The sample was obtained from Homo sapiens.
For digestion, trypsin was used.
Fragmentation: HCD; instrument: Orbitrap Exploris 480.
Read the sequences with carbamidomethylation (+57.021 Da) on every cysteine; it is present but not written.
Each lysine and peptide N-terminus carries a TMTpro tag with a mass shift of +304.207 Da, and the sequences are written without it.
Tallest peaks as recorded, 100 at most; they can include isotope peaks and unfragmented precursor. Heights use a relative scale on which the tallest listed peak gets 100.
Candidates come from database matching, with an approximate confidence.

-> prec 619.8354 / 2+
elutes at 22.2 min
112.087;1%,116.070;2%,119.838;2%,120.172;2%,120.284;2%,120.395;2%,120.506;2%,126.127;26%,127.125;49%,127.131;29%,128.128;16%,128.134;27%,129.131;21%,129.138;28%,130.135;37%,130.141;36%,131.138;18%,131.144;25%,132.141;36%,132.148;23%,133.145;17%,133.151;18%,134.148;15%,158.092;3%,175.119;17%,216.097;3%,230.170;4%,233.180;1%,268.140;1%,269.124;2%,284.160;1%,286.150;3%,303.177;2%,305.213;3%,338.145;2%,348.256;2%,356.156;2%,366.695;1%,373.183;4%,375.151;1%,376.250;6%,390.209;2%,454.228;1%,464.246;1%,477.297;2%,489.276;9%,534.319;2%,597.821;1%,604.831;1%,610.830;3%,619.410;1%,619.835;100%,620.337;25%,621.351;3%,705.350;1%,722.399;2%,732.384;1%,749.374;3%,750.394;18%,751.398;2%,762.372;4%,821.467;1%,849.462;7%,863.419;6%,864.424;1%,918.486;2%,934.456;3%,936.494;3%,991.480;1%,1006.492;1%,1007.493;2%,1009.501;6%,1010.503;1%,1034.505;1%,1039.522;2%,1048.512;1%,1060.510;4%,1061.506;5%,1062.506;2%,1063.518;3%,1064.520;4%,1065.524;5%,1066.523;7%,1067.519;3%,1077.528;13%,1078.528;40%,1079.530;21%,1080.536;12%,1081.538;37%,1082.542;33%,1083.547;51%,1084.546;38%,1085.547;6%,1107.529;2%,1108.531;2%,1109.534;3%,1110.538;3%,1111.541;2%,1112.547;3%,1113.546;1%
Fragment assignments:
175.119 y_1 +R
303.177 y_2 +Q
390.209 y_3 +S
489.276 y_4 +V
705.350 y_6 +SE
762.372 y_7 +G
863.419 y_8 +T
376.250 b_1 +A
477.297 b_2 +T
534.319 b_3 +G
750.394 b_5 +SE
849.462 b_6 +V
936.494 b_7 +S
158.092 y_1-NH3
286.150 y_2-NH3
373.183 y_3-NH3
732.384 b_5-H2O
918.486 b_7-H2O
348.256 a_1
722.399 a_5
821.467 a_6
610.830 precursor-H2O++
619.835 precursor++
375.151 internal TGSE
112.087 imm(R-NH3)
305.213 cleaved tag
126.127 reporter ion
127.125 reporter ion
127.131 reporter ion
128.128 reporter ion
128.134 reporter ion
129.131 reporter ion
129.138 reporter ion
130.135 reporter ion
130.141 reporter ion
131.138 reporter ion
131.144 reporter ion
132.141 reporter ion
132.148 reporter ion
133.145 reporter ion
133.151 reporter ion
134.148 reporter ion
620.337 precursor++ iso1
751.398 b_5 iso1
864.424 y_8 iso1
Interpretation: ATGSEVSQR
How sure: confident
Modifications: only the fixed ones; Chemical formula: C44[13C]7H88N14[15N]2O19; Precursor mass error: -2.0 ppm; Explained intensity: 65%; Protein: Desmoplakin (DSP, P15924); Taxon: Homo sapiens; Neutral mass: 1237.656 Da